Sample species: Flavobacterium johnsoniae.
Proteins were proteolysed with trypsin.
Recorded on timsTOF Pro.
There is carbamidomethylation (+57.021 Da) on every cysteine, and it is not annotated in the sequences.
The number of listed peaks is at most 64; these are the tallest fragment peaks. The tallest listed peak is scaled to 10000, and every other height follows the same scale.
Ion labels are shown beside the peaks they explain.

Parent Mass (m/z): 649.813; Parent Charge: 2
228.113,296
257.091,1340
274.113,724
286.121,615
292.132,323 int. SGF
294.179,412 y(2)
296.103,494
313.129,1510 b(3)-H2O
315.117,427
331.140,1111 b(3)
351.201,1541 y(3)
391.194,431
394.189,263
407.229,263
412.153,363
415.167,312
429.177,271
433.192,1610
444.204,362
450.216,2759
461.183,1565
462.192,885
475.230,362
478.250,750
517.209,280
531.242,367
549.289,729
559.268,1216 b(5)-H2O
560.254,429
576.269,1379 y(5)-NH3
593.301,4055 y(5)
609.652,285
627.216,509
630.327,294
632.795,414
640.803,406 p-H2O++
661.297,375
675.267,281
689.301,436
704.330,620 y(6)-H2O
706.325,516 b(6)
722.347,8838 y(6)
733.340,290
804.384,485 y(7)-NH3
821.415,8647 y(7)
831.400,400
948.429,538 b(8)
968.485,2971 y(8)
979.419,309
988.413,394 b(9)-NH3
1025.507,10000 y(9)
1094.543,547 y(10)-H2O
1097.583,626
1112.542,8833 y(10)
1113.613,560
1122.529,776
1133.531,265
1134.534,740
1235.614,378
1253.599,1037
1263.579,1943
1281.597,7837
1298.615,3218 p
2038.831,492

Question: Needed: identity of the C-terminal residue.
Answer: Lysine, symbol K.

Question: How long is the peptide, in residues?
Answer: 11 amino acid residues.

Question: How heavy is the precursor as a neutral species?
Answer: 1297.611 Da, i.e. (m/z − 1.00728) × 2.

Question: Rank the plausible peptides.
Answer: WSGFVENQGFK (firm)

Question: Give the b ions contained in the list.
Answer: b3, b6 and b8.

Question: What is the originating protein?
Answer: Putative MetA-pathway of phenol degradation (SAMN05444388_105168, A0A1M5NYD2), residues 234 to 244.

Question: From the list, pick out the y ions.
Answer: y2, y3, y5, y6, y7, y8, y9 and y10.

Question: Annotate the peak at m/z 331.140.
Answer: The peak at m/z 331.140 comes from b(3), that is, the first 3 residues (WSG), charge 1+.